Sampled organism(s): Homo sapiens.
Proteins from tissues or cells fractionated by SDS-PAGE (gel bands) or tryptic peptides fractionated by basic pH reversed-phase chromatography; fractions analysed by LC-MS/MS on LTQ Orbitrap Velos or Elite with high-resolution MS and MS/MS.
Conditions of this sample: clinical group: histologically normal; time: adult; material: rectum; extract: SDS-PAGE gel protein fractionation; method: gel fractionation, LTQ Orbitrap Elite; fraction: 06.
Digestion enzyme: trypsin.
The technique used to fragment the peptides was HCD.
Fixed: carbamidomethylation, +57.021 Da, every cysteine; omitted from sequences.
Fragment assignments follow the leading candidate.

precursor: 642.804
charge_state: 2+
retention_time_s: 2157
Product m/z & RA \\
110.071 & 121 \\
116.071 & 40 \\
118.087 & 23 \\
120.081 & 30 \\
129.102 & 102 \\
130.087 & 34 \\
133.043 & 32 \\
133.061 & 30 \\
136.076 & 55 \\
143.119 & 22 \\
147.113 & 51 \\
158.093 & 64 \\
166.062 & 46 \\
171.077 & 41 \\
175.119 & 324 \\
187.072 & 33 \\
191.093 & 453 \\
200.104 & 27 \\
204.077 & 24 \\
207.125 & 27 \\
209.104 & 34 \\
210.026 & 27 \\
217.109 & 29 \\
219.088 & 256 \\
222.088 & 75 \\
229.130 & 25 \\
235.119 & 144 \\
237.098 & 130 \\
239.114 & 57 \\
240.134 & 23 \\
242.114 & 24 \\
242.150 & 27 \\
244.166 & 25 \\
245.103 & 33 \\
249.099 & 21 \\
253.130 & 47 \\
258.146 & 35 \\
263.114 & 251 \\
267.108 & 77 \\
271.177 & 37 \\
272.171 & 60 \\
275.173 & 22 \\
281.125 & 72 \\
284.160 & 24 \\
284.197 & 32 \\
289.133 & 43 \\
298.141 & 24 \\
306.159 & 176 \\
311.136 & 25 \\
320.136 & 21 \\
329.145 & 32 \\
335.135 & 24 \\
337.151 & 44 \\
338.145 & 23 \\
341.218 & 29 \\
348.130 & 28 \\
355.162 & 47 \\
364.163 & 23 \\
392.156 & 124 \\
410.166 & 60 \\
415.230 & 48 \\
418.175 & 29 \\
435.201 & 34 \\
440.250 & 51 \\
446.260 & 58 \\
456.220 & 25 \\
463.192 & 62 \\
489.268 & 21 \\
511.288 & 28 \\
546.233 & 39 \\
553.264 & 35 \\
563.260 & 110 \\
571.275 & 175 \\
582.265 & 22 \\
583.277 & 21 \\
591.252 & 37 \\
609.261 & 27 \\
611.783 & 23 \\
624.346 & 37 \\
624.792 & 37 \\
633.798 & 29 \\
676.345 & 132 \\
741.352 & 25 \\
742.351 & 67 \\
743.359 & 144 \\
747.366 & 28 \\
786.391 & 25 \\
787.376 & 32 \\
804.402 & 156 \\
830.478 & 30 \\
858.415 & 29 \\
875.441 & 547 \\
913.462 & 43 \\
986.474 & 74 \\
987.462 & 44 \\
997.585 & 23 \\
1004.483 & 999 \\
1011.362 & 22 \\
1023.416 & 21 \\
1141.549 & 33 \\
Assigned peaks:
* 175.12 = y1 +R
* 306.16 = y2 +M
* 435.20 = y3 +E
* 563.26 = y4 +Q
* 676.35 = y5 +I
* 804.40 = y6 +Q
* 875.44 = y7 +A
* 1004.48 = y8 +E
* 1141.55 = y9 +H
* 571.28 = y9(2+)
* 281.13 = b2 +[Acetyl]-TH
* 410.17 = b3 +E
* 609.26 = b5 +AQ
* 158.09 = y1-NH3
* 289.13 = y2-NH3
* 418.18 = y3-NH3
* 546.23 = y4-NH3
* 786.39 = y6-H2O
* 787.38 = y6-NH3
* 858.42 = y7-NH3
* 986.47 = y8-H2O
* 987.46 = y8-NH3
* 263.11 = b2-H2O
* 392.16 = b3-H2O
* 463.19 = b4-H2O
* 591.25 = b5-H2O
* 116.07 = a1
* 253.13 = a2
* 633.80 = p-H2O(2+)
* 200.10 = internal-AQ
* 239.11 = internal-HE-CO
* 242.15 = internal-QI
* 249.10 = internal-HE-H2O
* 267.11 = internal-HE
* 311.14 = internal-EAQ-H2O
* 320.14 = internal-HEA-H2O
* 329.15 = internal-EAQ
* 338.15 = internal-HEA
* 110.07 = immonium H
Peptide: [Acetyl]-THEAQIQEMR - almost certain, 99%
Mods: acetylation on the N-terminus | Molecular formula: C52H85N17O19S | Backbone bonds with an ion: 9 of 9 | Measured neutral mass: 1283.593 Da | Residues the ladder does not order: none